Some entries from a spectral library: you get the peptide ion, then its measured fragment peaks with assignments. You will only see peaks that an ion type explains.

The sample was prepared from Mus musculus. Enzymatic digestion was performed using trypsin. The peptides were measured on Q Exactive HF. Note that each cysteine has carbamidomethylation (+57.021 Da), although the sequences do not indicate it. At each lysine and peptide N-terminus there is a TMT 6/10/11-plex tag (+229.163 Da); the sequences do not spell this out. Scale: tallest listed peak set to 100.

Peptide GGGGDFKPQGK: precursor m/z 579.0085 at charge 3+
120.0811	5.6 imm(F)
230.1702	100.0 intact tag
259.1967	3.0 a1
287.1916	5.8 b1
344.2130	3.7 b2
376.2757	20.1 y1
433.2970	17.8 y2
508.3369	3.2 y5²⁺
539.3086	8.5 b7²⁺
544.3297	3.3 y3-NH3
561.3564	6.2 y3
573.2831	41.5 b5
581.8708	11.0 y6²⁺
658.4087	50.6 y4
692.3569	3.1 a6
720.3508	7.1 b6
Confidence: confident

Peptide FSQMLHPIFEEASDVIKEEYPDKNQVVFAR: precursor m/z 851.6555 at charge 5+
120.0811	31.2 imm(F)
136.0758	10.7 imm(Y)
175.1191	19.0 y1
183.1494	61.2 internal PI-CO
211.1442	25.7 internal PI
230.1703	84.8 intact tag
235.1192	9.5 internal HP
249.1234	6.7 internal FE-CO
277.1185	9.5 internal FE
358.2122	5.7 internal PIF
377.2383	7.4 b1
393.2240	5.8 y3
464.2705	7.3 b2
487.2587	22.1 b6²⁺
492.2922	4.7 y4
564.3348	5.5 a3
592.3293	58.9 b3
595.8643	27.9 y8²⁺
695.3754	14.8 a4
701.9034	8.5 y10²⁺
702.4041	9.1 y10²⁺+i
719.4193	4.3 y6
723.3699	100.0 b4
783.4342	7.6 y11²⁺
798.4584	9.9 y16³⁺
808.4585	15.2 a5
833.4599	4.5 y7
836.4537	86.9 b5
889.4890	6.7 y19³⁺
945.5190	13.4 a6
973.5129	18.1 b6
1024.5406	13.0 y22³⁺
1091.1061	5.1 y14²⁺
1190.7207	11.6 y8
1402.8057	8.1 y10
Confidence: confident